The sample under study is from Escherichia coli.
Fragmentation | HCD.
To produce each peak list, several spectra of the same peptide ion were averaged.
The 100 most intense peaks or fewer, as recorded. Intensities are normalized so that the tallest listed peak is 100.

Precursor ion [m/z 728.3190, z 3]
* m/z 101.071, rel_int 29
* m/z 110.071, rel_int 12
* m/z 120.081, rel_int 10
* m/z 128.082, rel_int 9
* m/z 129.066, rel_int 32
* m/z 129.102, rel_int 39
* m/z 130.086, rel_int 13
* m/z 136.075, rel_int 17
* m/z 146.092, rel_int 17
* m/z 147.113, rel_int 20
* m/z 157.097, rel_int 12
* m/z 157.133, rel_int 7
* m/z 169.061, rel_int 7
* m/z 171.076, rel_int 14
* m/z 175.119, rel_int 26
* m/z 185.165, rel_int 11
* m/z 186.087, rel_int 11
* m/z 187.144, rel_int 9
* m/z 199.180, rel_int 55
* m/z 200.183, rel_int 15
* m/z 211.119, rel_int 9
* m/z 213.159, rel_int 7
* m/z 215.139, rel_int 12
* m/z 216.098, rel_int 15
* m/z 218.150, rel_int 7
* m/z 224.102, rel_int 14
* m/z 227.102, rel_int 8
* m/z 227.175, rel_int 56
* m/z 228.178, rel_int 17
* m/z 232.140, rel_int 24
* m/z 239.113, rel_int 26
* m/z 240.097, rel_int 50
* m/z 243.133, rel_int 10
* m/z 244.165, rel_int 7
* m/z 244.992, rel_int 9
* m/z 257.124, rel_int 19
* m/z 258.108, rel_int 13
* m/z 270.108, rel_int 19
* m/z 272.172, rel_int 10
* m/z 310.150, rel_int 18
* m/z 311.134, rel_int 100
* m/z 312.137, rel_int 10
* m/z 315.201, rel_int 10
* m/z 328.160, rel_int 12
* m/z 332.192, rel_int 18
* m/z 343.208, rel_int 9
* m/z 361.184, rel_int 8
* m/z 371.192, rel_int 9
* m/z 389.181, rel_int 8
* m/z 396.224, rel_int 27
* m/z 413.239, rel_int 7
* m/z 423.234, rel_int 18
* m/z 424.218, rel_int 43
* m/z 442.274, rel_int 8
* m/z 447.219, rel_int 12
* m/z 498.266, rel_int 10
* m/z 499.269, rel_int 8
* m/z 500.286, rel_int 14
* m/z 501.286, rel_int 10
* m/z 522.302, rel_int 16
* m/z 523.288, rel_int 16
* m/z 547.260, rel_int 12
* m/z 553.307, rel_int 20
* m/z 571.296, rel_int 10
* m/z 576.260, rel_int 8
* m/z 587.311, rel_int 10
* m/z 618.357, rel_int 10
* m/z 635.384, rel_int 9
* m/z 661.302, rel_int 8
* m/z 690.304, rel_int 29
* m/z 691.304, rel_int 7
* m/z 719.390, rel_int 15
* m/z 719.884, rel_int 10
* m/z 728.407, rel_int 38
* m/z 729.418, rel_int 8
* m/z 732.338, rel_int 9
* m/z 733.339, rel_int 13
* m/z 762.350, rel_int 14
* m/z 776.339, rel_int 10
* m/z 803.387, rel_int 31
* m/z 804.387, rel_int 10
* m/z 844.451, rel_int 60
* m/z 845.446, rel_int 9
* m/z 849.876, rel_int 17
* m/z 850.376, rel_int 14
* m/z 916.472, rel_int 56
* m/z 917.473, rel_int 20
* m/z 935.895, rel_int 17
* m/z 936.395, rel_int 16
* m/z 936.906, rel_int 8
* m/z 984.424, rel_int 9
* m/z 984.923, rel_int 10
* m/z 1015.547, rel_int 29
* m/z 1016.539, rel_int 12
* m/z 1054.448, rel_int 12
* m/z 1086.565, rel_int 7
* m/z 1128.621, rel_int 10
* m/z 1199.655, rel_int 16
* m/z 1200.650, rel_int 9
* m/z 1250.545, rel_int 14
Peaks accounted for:
* 129.07 = b2
* 101.07 = a2
* 175.12 = y1
* 232.14 = y2
* 849.88 = y13^2+
* 935.90 = y15^2+
* 136.08 = imm. Y
* 936.40 = y15^2+ isotope
* 216.10 = b3
* 762.35 = y6
* 850.38 = y13^2+ isotope
* 1054.45 = y8
* 547.26 = y4
* 984.92 = y16^2+ isotope
* 120.08 = imm. F
* 776.34 = y12^2+
* 984.42 = y16^2+
* 936.91 = y15^2+ 2nd isotope
* 361.18 = y3
* 661.30 = y5
Sequences that fit: {"GASPGDFPREDYETNWEGR": "99%"}
Chemical formula: C94H131N27O34
Intensity explained: 18%
Bonds covered: 12 of 18
From protein: Uncharacterized protein YbiU (ybiU, P75791)
Location: 385-403
Taxon: Escherichia coli